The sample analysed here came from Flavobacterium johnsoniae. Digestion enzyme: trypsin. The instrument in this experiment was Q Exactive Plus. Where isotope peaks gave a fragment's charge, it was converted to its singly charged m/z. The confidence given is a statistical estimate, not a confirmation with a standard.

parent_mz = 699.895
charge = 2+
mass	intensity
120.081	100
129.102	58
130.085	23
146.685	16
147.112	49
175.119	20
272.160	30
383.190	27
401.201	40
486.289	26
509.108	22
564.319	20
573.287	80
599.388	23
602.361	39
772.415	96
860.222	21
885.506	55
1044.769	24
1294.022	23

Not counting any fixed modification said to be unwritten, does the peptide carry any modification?
No.

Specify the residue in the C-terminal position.
The residue is lysine (K).

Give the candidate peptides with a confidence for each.
IGTELLAKPEEAK
ID confidence: 99%
Close rivals: n/a

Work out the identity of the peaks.
129.102: y1-H2O | 130.085: y1-NH3 | 147.112: y1 | 272.160: b3 | 383.190: b4-H2O | 401.201: b4 | 564.319: y10++ | 573.287: y5 | 772.415: y7 | 885.506: y8

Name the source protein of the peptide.
Enterochelin esterase (SAMN05444388_11735, A0A1M5VFJ6), residues 468 to 480.

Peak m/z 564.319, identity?
m/z 564.319 is y10++: the last 10 residues (ELLAKPEEAK), charge 2+.

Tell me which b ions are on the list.
b3 and b4.

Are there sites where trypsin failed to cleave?
Zero.